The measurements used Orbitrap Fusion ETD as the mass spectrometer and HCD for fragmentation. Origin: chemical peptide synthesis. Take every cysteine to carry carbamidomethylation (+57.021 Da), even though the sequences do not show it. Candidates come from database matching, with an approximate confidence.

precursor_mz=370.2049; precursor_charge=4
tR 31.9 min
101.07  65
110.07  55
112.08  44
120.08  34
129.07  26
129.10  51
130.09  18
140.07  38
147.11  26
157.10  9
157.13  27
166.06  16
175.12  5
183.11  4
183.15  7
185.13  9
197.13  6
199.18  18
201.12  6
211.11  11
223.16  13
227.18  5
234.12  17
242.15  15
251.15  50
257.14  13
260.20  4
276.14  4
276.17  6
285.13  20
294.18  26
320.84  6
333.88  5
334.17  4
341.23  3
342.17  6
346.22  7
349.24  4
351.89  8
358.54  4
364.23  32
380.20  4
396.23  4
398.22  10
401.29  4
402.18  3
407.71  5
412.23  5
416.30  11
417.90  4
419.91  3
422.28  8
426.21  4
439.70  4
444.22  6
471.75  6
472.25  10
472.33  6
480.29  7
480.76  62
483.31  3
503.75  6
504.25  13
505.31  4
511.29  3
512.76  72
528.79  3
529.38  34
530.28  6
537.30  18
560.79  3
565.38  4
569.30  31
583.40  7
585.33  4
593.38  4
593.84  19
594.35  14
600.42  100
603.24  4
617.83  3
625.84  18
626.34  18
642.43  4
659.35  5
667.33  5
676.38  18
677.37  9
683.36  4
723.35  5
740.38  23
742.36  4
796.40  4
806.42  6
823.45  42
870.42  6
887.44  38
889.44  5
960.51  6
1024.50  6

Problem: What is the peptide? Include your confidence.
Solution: VGALLHFGNM[Oxidation]KFK (confidence 99%)

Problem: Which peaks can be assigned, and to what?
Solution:
imm(H) 110.07
imm(F) 120.08
a2 129.10
y1-NH3 130.09
y1 147.11
b2 157.10
int. GAL 242.15
y2-H2O 276.17
y2 294.18
int. LLH 364.23
int. LHF 398.22
y7-CH4SO(2+) 412.23
y3 422.28
y7(2+) 444.22
y8-CH4SO(2+) 480.76
y8-NH3(2+) 504.25
y4-CH4SO 505.31
y8(2+) 512.76
y9-NH3(2+) 560.79
y10-CH4SO(2+) 593.84
y10(2+) 625.84
y10(2+)+i 626.34
y6-CH4SO 676.38
y6-CH4SO+i 677.37
y5 683.36
y6-NH3 723.35
y6 740.38
y7-CH4SO 823.45
y7-NH3 870.42
y7 887.44
y8-CH4SO 960.51
y8 1024.50